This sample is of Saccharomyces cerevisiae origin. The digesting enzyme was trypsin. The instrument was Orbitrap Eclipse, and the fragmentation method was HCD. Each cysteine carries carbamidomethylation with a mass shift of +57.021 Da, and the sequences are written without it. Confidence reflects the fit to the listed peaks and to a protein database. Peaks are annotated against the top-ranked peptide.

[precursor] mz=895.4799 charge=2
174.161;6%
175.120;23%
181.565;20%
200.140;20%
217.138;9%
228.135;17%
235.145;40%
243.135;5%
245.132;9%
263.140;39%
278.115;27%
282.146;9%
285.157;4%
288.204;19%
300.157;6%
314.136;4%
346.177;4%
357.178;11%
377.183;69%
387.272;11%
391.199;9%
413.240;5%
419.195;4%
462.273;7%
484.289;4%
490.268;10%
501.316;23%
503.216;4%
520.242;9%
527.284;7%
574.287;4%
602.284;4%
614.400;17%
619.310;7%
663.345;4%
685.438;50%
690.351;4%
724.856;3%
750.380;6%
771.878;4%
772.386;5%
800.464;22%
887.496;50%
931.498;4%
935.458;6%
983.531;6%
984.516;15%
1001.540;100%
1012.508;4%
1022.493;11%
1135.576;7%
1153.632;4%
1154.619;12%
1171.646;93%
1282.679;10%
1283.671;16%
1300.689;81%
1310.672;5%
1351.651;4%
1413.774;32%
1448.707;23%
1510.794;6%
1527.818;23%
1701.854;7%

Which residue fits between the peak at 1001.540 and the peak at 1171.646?
The difference is 170.106, which corresponds to lysine (K) with acetylation, residue mass 170.106.

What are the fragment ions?
175.120 y1; 288.204 y2; 387.272 y3; 501.316 y4; 614.400 y5; 685.438 y6; 800.464 y7; 887.496 y8; 1001.540 y9; 1171.646 y10; 1300.689 y11; 1413.774 y12; 1527.818 y13; 263.140 b2; 377.183 b3; 490.268 b4; 619.310 b5; 484.289 y4-NH3; 983.531 y9-H2O; 984.516 y9-NH3; 1153.632 y10-H2O; 1154.619 y10-NH3; 1282.679 y11-H2O; 1283.671 y11-NH3; 1510.794 y13-NH3; 245.132 b2-H2O; 602.284 b5-NH3; 772.386 b6-NH3; 235.145 a2; 462.273 a4; 200.140 int. NL-CO; 228.135 int. NL; 243.135 int. LE; 278.115 int. YN; 282.146 int. EK[Acetyl]-H2O; 285.157 int. K[Acetyl]N; 300.157 int. EK[Acetyl]; 357.178 int. NLE; 391.199 int. YNL; 413.240 int. LEK[Acetyl]; 520.242 int. YNLE; 527.284 int. NLEK[Acetyl]

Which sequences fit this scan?
VYNLEK[Acetyl]NSDALNVLR (prob. 99%)

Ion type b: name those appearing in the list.
b2, b3, b4 and b5.

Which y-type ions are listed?
y1, y2, y3, y4, y5, y6, y7, y8, y9, y10, y11, y12 and y13.